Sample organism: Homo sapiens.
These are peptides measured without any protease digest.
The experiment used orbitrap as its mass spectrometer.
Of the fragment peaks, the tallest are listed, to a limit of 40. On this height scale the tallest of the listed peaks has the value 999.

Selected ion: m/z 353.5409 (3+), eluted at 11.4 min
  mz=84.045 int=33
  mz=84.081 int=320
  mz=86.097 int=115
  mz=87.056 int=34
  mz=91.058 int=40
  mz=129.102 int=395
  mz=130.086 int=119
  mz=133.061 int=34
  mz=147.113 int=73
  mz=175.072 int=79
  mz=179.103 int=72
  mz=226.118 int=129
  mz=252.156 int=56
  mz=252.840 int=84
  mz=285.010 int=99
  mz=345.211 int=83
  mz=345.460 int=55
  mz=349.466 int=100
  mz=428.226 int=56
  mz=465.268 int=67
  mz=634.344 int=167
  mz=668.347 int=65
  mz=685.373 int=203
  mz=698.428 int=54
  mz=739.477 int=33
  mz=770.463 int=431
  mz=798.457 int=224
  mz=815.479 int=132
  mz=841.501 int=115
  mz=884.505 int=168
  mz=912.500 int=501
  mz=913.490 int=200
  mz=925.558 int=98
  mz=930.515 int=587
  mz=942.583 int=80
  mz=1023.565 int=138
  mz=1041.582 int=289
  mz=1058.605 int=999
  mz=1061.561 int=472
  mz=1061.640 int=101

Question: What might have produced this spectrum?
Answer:
1. SRVREGINK, probability 99%

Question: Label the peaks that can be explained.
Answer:
1058.605: precursor
912.500: b8
770.463: a7
129.102: y1-18
84.081: Imm-K-17
798.457: b7
685.373: b6
884.505: a8
815.479: y7
130.086: y1-17
86.097: Imm-L/I
147.113: y1
668.347: b6-17
87.056: Imm-N
84.045: Imm-E-18

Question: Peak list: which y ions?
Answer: y1 and y7.

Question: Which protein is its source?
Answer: Regulator of G-protein signaling 19 (RGS19, P49795), residues 159 to 167.